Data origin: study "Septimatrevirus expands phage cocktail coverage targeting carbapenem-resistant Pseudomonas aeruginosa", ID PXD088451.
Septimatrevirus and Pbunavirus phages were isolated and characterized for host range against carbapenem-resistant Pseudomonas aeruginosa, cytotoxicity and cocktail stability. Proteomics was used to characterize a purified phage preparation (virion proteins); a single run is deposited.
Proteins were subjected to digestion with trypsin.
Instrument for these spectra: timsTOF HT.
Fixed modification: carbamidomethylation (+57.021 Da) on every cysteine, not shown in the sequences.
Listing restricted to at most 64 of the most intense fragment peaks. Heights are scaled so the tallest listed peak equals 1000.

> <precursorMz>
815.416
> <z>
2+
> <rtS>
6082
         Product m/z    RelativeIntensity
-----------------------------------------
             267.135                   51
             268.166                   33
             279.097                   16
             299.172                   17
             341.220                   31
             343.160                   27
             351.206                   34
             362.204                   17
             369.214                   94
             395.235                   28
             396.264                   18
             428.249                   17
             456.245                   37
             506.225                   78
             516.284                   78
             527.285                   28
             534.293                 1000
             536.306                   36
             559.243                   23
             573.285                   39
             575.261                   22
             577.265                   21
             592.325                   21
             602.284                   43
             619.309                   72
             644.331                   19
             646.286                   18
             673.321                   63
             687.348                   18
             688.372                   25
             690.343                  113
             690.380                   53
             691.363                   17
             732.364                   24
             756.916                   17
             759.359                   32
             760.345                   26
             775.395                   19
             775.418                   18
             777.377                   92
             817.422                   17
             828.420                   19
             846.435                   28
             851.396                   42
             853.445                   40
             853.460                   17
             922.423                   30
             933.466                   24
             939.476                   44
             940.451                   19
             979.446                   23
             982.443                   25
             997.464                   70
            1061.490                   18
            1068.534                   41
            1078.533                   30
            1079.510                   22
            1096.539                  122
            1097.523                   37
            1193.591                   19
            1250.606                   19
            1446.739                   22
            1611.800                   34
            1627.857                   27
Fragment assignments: {"267.135": "y2", "534.293": "y5", "690.380": "y7", "853.445": "y8", "279.097": "b2", "506.225": "b4", "619.309": "b5", "690.343": "b6", "777.377": "b7", "940.451": "b8", "997.464": "b9", "1096.539": "b10", "1193.591": "b11", "1250.606": "b12", "362.204": "y3-H2O", "516.284": "y5-H2O", "602.284": "b5-NH3", "673.321": "b6-NH3", "760.345": "b7-NH3", "922.423": "b8-H2O", "979.446": "b9-H2O", "1079.510": "b10-NH3", "1446.739": "b14-H2O", "1068.534": "a10", "268.166": "PGL internal", "299.172": "NLA internal", "341.220": "LNL internal", "343.160": "DLN internal", "369.214": "PGLT internal", "456.245": "DLNL internal"}
Peptide: YDLNLASYGVPGLTF, 99%
Modified residues: none | Theoretical neutral mass: 1628.8086 Da | Explained intensity: 73% | Bond coverage: 11 of 14 | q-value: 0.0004 | Precursor neutral mass: 1628.817 Da | Specificity: one end was not made by the enzyme